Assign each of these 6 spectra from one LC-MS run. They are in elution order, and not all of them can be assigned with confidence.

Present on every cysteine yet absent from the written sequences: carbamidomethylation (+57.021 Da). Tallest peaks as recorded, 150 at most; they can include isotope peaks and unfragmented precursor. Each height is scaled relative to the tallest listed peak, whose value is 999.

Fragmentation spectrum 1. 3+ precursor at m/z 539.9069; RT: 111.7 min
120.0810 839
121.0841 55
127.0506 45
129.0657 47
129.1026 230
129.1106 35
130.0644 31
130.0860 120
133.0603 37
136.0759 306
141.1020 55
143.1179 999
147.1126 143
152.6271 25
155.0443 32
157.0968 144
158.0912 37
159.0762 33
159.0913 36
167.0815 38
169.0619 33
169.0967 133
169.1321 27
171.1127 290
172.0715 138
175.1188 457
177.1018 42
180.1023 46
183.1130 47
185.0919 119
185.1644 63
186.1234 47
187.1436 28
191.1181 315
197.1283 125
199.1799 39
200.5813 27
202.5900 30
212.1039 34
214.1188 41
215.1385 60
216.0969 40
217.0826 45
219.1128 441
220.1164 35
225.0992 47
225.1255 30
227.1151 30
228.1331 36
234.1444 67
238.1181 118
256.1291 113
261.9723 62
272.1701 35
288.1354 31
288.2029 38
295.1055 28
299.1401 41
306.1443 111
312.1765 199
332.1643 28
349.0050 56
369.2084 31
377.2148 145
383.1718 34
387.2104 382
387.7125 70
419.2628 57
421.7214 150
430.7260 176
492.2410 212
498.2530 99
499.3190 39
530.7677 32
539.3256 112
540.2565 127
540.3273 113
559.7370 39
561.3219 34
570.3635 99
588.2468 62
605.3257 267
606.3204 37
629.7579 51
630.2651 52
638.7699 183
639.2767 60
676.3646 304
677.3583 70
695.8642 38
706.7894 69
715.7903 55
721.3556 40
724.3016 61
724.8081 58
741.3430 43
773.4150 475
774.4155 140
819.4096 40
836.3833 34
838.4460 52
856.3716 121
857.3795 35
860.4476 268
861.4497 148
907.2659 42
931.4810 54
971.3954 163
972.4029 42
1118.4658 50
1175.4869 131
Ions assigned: [(175.1188, "y1+ +R"), (312.1765, "y2+ +H"), (498.2530, "y3+ +W"), (741.3430, "y5+ +NE"), (856.3716, "y6+ +D"), (971.3954, "y7+ +D"), (1118.4658, "y8+ +F"), (559.7370, "y8++"), (1175.4869, "y9+ +G"), (588.2468, "y9++"), (638.7699, "y10++ +T"), (724.3016, "y12++ +GN"), (171.1127, "b2+ +AV"), (228.1331, "b3+ +G"), (158.0912, "y1-NH3+"), (715.7903, "y12-NH3++"), (143.1179, "a2+"), (288.1354, "internal-TGF-H2O"), (306.1443, "internal-TGF"), (120.0810, "immonium F"), (159.0913, "immonium W"), (121.0841, "immonium F isotope"), (639.2767, "y10++ isotope"), (724.8081, "y12++ isotope"), (857.3795, "y6+ isotope"), (972.4029, "y7+ isotope")]
Interpretation: AVGNTGFDDNEWHR (0.99)
Error: +1.3 ppm; Bonds covered: 11 of 13; From protein: Laminin G domain-containing protein (TRIADDRAFT_5406, B3S8J9)

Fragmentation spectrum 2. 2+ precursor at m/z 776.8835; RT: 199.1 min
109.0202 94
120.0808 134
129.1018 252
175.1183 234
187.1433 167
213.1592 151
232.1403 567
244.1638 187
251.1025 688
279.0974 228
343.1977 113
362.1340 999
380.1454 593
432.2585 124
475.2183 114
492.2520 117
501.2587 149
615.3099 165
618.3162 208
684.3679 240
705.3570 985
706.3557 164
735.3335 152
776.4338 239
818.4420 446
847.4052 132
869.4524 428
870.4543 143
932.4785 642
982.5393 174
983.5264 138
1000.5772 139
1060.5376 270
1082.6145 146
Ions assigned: [(175.1183, "y1+ +R"), (232.1403, "y2+ +G"), (432.2585, "y4+ +TV"), (618.3162, "y6+ +GE"), (705.3570, "y7+ +S"), (818.4420, "y8+ +L"), (932.4785, "y9+ +N"), (1060.5376, "y10+ +Q"), (279.0974, "b2+ +DY"), (380.1454, "b3+ +T"), (735.3335, "b6+ +LQN"), (362.1340, "b3-H2O+"), (475.2183, "b4-H2O+"), (251.1025, "a2+"), (343.1977, "internal-TLQ"), (706.3557, "y7+ isotope")]
Interpretation: DYTLQNLSGETVGR (0.99)
Error: -0.3 ppm; Bonds covered: 10 of 13; From protein: Protein XRP2 (TRIADDRAFT_18240, B3RKH3)

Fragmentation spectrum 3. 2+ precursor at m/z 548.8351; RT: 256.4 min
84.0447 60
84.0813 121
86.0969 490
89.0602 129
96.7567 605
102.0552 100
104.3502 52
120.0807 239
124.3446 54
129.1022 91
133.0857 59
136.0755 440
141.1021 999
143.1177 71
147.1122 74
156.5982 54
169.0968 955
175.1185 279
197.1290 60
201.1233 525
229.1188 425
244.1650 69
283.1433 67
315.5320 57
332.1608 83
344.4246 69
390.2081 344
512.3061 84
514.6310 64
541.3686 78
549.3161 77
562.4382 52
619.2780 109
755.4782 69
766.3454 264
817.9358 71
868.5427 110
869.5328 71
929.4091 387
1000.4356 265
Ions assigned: [(147.1122, "y1+ +K"), (244.1650, "y2+ +P"), (541.3686, "y5+ +LAL"), (755.4782, "y7+ +DV"), (868.5427, "y8+ +L"), (229.1188, "b2+ +VE"), (129.1022, "y1-H2O+"), (201.1233, "a2+"), (84.0447, "immonium E-H2O"), (84.0813, "immonium K-NH3"), (86.0969, "immonium L/I"), (102.0552, "immonium E")]
Interpretation: VELDVLALPK (0.99)
Error: +1.5 ppm; Bonds covered: 5 of 9; From protein: C2 domain-containing protein (TRIADDRAFT_60419, B3S861)

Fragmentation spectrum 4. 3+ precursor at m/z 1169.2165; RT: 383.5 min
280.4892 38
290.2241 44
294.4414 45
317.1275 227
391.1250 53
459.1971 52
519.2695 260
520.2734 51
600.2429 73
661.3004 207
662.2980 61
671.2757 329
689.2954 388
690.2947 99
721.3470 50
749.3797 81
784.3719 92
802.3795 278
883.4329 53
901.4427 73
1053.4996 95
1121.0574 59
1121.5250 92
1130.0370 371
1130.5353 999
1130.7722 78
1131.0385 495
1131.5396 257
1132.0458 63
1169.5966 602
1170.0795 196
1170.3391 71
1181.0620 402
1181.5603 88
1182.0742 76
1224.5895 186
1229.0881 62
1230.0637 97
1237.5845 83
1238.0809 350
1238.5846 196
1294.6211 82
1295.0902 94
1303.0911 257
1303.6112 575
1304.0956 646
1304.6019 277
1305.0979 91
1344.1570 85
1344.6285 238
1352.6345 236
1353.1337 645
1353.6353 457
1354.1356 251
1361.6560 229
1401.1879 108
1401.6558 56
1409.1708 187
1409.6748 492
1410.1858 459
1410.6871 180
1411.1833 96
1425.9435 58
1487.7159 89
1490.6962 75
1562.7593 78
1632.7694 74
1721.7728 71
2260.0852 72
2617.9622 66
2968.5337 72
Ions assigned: [(519.2695, "y4+"), (749.3797, "y6+ +MV"), (1224.5895, "y10+"), (1361.6560, "y11+ +H"), (1490.6962, "y12+ +E"), (1632.7694, "y14+ +AA"), (1130.0370, "y21++"), (1237.5845, "y23++ +NT"), (1303.0911, "y24++ +M"), (1352.6345, "y25++ +V"), (1409.1708, "y26++ +I"), (689.2954, "b7+"), (802.3795, "b8+ +I"), (901.4427, "b9+ +V"), (1344.6285, "b13+"), (1401.6558, "b14+ +G"), (1121.5250, "y21-NH3++"), (1229.0881, "y23-NH3++"), (671.2757, "b7-H2O+"), (784.3719, "b8-H2O+"), (883.4329, "b9-H2O+"), (661.3004, "a7+"), (317.1275, "internal-CGV"), (391.1250, "internal-TEC"), (520.2734, "y4+ isotope"), (662.2980, "a7+ isotope"), (690.2947, "b7+ isotope"), (1353.1337, "y25++ isotope"), (1353.6353, "y25++ 2nd isotope"), (1354.1356, "y25++ 3rd isotope"), (1409.6748, "y26++ isotope"), (1410.1858, "y26++ 2nd isotope"), (1410.6871, "y26++ 3rd isotope")]
Interpretation: AATECGVIVMNTPGGNTLSAAEHTCTLMVCLAR (0.90)
Error: -0.4 ppm; Bonds covered: 13 of 32; From protein: D-3-phosphoglycerate dehydrogenase (TRIADDRAFT_37449, B3RTC6)

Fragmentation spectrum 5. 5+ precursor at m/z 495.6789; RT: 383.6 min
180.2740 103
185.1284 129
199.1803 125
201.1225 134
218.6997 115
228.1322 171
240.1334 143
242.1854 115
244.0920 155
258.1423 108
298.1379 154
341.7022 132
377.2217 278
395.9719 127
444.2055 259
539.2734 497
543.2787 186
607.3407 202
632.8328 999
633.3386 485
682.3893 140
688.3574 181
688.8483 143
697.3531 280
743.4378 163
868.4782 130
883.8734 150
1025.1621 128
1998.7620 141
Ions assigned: [(682.3893, "y5+"), (341.7022, "y5++"), (377.2217, "y6++ +A"), (868.4782, "y7+ +D"), (632.8328, "y11++"), (697.3531, "y12++ +E"), (228.1322, "b2+ +VQ"), (444.2055, "b4+ +DT"), (543.2787, "b5+ +V"), (688.3574, "y12-H2O++"), (688.8483, "y12-NH3++"), (185.1284, "internal-LA"), (201.1225, "internal-TV"), (240.1334, "internal-KE-H2O"), (242.1854, "internal-LK"), (244.0920, "internal-QD"), (258.1423, "internal-KE"), (298.1379, "internal-EPA"), (633.3386, "y11++ isotope")]
Interpretation: VQDTVLALLKEPAEVDAHELRK (0.90)
Error: +1.6 ppm; Bonds covered: 8 of 21; From protein: Annexin (TRIADDRAFT_38333, B3S9E5)

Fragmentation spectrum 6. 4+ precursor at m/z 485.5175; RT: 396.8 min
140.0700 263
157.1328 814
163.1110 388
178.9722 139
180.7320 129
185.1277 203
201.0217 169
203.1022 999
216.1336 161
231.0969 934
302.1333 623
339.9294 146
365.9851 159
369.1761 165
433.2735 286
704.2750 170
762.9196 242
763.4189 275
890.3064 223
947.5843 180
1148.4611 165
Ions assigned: [(433.2735, "y4+"), (762.9196, "y14++"), (231.0969, "b2+ +TE"), (302.1333, "b3+ +A"), (203.1022, "a2+"), (157.1328, "internal-AI-CO"), (185.1277, "internal-AI"), (216.1336, "internal-SK"), (763.4189, "y14++ isotope")]
Interpretation: TEAIANDIEHLLSVASKK (0.60)

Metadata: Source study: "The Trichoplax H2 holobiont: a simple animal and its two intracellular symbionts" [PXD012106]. Sample source (organism): Trichoplax sp. H2. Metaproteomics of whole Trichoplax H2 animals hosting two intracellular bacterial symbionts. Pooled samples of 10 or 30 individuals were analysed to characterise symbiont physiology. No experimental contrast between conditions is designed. Conditions of this sample: material: whole animals. Proteolysis was carried out with trypsin. Acquired on Q Exactive with HCD.